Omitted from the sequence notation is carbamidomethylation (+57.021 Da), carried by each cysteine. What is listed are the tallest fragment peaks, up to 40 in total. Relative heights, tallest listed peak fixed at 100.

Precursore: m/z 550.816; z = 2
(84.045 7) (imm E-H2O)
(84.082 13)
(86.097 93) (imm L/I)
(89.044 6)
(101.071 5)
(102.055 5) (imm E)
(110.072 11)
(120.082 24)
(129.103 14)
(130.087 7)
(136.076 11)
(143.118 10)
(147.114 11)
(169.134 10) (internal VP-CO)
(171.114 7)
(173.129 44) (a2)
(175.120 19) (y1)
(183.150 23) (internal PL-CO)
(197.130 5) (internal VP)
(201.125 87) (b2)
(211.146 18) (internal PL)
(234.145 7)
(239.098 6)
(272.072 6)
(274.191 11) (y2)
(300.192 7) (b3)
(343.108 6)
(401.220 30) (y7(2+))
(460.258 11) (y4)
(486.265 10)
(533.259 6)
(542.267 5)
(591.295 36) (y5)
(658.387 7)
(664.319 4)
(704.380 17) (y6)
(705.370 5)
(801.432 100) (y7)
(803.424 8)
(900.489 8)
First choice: SLVPLMGEVR
Probability correct: 99%
Alternative assignments: n/a
PTMs: none; Formula: C48H85N13O14S; Theoretical neutral mass: 1099.6060 Da; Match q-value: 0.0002; Protein match: Guanidino acid hydrolase, mitochondrial (AGMAT, Q9BSE5); Position in protein: 254-263; Species: Homo sapiens; Stretches of unproven order: S1-L2, G7-E8

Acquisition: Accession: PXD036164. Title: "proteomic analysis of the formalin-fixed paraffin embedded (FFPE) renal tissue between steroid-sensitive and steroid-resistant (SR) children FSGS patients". The sample was sourced from Homo sapiens. Experimental condition: material: kidney biopsy, formalin-fixed paraffin-embedded; clinical group: focal segmental glomerulosclerosis (children). Digestion was done with trypsin. Mass spectrometer Q Exactive HF, fragmentation HCD.